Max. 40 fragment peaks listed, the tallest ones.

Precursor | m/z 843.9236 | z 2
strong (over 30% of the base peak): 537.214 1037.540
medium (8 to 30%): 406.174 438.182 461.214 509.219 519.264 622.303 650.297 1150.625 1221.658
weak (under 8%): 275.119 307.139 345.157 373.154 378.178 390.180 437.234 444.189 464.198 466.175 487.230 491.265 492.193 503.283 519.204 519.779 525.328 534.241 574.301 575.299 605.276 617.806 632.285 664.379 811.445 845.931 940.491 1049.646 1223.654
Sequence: MGGGYAIPEFGVAYVR, probability 90%
Formula: C78H115N19O21S; Precursor error: +5.4 ppm; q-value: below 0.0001; Neutral mass: 1685.833 Da; Residues the ladder does not order: M1-Y5, G11-R16
Identified fragments: 664.379 = y6, 811.445 = y7, 940.491 = y8, 1037.540 = y9, 1150.625 = y10, 1221.658 = y11, 466.175 = b5, 537.214 = b6, 650.297 = b7, 491.265 = y4-NH3, 519.204 = b6-H2O, 632.285 = b7-H2O, 438.182 = a5, 509.219 = a6, 622.303 = a7

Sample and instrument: The sample derives from Adineta vaga. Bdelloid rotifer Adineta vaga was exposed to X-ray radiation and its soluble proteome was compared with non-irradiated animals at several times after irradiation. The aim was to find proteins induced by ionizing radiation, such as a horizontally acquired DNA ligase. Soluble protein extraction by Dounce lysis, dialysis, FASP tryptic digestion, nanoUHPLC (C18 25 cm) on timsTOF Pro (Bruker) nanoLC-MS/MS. Proteolysis was carried out with trypsin. Spectrometer: timsTOF Pro.